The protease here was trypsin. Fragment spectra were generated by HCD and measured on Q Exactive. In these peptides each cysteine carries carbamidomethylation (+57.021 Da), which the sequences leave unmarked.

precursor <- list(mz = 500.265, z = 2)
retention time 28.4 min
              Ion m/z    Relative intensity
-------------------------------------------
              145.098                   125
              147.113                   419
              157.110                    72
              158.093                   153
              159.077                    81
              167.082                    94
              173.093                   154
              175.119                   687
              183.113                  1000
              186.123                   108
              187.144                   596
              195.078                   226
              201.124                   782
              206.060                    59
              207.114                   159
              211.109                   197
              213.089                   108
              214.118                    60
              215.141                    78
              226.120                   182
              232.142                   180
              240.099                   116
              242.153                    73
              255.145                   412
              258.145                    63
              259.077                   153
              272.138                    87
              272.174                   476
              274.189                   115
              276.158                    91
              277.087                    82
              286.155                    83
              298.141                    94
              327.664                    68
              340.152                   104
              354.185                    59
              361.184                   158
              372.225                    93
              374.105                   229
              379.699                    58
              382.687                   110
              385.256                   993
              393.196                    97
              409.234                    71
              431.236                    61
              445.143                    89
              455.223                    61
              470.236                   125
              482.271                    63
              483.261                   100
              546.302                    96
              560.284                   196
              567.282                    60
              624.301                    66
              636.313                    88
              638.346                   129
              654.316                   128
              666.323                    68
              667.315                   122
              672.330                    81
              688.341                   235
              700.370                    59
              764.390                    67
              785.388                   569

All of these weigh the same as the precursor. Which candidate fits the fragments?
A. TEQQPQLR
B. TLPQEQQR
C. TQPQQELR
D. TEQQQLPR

The answer is B.

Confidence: 95%
What each peak is: 175.119 [y1], 431.236 [y3], 560.284 [y4], 688.341 [y5], 785.388 [y6], 393.196 [y6^2], 215.141 [b2], 157.110 [y1-H2O], 158.093 [y1-NH3], 286.155 [y2-NH3], 187.144 [a2]